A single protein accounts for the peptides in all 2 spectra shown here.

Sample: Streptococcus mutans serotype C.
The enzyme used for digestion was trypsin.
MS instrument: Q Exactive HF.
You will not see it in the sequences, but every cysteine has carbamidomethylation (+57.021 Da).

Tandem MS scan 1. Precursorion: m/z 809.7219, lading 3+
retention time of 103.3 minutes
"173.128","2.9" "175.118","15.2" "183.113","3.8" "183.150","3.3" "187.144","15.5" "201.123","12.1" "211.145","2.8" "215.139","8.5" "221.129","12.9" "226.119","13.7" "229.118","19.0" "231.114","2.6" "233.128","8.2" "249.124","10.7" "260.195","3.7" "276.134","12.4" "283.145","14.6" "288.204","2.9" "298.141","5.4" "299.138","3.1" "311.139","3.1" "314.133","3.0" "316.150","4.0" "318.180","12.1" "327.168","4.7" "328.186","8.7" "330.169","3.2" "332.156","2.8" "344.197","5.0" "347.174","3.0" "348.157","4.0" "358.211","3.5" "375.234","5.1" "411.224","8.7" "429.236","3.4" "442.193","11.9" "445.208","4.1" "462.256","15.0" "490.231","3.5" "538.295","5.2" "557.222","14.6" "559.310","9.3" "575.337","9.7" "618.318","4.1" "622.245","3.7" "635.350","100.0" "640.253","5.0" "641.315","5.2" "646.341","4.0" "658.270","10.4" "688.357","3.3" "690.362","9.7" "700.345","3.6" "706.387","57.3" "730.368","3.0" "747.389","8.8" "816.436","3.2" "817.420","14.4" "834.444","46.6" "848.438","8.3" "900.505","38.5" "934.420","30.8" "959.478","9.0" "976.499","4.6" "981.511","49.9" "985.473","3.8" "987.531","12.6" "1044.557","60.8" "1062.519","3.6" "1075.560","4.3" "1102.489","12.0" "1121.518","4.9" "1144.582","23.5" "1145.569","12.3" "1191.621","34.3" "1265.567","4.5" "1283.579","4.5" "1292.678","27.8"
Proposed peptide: ITFTPQTDDTYYFQAPYSLR
Estimated confidence: very high, 99%
Close rivals: none found
Peak labels:
* 173.128 = internal SL-CO
* 175.118 = y1
* 183.113 = internal SL-H2O
* 187.144 = a2
* 201.123 = internal SL
* 215.139 = b2
* 221.129 = internal TF-CO
* 226.119 = internal PQ
* 231.114 = internal TF-H2O
* 249.124 = internal TF
* 276.134 = internal FQ
* 283.145 = internal YF-CO
* 288.204 = y2
* 311.139 = internal YF
* 318.180 = y5 2+
* 327.168 = internal TPQ
* 344.197 = b3-H2O
* 347.174 = internal FQA
* 348.157 = internal PYS
* 358.211 = y3-NH3
* 375.234 = y3
* 442.193 = internal PQTD
* 538.295 = y4
* 557.222 = internal PQTDD
* 618.318 = y5-NH3
* 635.350 = y5
* 658.270 = internal PQTDDT
* 688.357 = b6
* 706.387 = y6
* 816.436 = y7-H2O
* 817.420 = y7-NH3
* 834.444 = y7
* 934.420 = y15 2+
* 981.511 = y8
* 1102.489 = b10-H2O
* 1144.582 = y9
* 1265.567 = b11-H2O
* 1283.579 = b11

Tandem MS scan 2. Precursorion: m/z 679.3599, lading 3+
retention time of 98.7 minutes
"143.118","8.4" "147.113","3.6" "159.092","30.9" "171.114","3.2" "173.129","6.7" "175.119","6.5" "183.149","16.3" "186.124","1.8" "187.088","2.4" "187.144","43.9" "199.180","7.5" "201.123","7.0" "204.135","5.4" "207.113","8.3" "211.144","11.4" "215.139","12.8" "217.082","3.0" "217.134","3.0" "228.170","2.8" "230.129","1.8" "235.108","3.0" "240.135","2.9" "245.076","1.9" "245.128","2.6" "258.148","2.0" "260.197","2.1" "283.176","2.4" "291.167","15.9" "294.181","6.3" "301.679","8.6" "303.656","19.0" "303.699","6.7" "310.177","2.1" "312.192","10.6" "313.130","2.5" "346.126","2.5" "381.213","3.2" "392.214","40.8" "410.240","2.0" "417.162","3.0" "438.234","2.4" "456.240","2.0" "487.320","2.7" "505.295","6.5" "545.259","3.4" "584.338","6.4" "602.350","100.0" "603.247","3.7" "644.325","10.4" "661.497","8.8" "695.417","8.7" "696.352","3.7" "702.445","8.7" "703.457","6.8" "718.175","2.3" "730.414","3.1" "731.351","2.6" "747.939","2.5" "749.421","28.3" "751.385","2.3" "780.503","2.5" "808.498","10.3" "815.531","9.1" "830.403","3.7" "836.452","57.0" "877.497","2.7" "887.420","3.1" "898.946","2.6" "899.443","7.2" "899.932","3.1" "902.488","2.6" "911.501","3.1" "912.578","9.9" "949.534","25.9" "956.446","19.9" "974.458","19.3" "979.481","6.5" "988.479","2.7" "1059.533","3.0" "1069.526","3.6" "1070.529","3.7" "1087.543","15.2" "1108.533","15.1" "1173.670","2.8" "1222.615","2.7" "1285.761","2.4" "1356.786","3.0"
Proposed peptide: VKTDEAWGSLLSFPITSGK
Estimated confidence: very high, 99%
Close rivals: none found
Peak labels:
* 147.113 = y1
* 159.092 = immonium W
* 173.129 = internal SL-CO
* 186.124 = y2-H2O
* 187.144 = internal IT-CO
* 201.123 = internal SL
* 204.135 = y2
* 207.113 = internal SF-CO
* 211.144 = b2-NH3
* 215.139 = internal IT
* 217.082 = internal TD
* 217.134 = internal FP-CO
* 228.170 = b2
* 235.108 = internal SF
* 245.076 = internal DE
* 245.128 = internal FP
* 291.167 = y3
* 301.679 = y6 2+
* 312.192 = b3-NH3
* 346.126 = internal TDE
* 392.214 = y4
* 417.162 = internal TDEA
* 505.295 = y5
* 584.338 = y6-H2O
* 602.350 = y6
* 644.325 = b6
* 749.421 = y7
* 830.403 = b7
* 836.452 = y8
* 887.420 = b8
* 949.534 = y9
* 956.446 = b9-H2O
* 974.458 = b9
* 1069.526 = b10-H2O
* 1070.529 = b10-H2O iso1
* 1087.543 = b10

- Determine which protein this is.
  YfhO family protein (IGS65_007125, A0AAX1K1T0).

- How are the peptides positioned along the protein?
  ITFTPQTDDTYYFQAPYSLR (775-794), VKTDEAWGSLLSFPITSGK (913-931).

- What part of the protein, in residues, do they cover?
  The coverage comes to 39 of 974 residues, or 4%.